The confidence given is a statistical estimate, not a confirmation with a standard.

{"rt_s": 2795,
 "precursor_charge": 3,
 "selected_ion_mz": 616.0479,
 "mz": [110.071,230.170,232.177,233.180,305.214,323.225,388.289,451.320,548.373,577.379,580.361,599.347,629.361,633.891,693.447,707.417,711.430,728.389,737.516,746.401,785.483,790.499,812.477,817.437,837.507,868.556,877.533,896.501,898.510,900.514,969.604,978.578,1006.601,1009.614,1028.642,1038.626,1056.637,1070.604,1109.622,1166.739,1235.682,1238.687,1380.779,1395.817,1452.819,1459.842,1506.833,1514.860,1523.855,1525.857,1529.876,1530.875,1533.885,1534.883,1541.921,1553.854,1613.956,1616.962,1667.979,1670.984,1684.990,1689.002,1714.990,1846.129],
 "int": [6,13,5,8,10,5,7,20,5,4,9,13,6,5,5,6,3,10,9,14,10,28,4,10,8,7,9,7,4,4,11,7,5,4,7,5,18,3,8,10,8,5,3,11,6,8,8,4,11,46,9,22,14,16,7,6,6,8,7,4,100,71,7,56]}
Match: (tmtpro)-K(tmtpro)MTSPLEK(tmtpro) (prob. 99%)
PTMs: a TMTpro tag on the N-terminus, a TMTpro tag on K1 and a TMTpro tag on K8
Theoretical neutral mass: 1845.1215 Da
Matched intensity: 29%
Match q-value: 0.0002
Protein: Malic enzyme (Me2, A0A0G2K502)
Neutral mass: 1845.122 Da
Marked peaks: 305.214 = cleaved tag; 451.320 = y1; 580.361 = y2; 633.891 = b6^2; 693.447 = y3; 737.516 = b1; 790.499 = y4; 868.556 = b2; 877.533 = y5; 969.604 = b3; 978.578 = y6; 1028.642 = a4; 1038.626 = b4-H2O; 1056.637 = b4; 1109.622 = y7; 1395.817 = b7; 1846.129 = prec

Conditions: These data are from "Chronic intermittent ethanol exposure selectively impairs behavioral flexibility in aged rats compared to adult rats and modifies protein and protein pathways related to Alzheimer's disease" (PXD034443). Source organism: Rattus norvegicus. Sample conditions: material: hippocampus; time: aged (70 weeks old at start); tmt mix: ethanol gavage and water gavage rats; fraction: 16. Digested with trypsin. The instrument in this experiment was Q Exactive HF.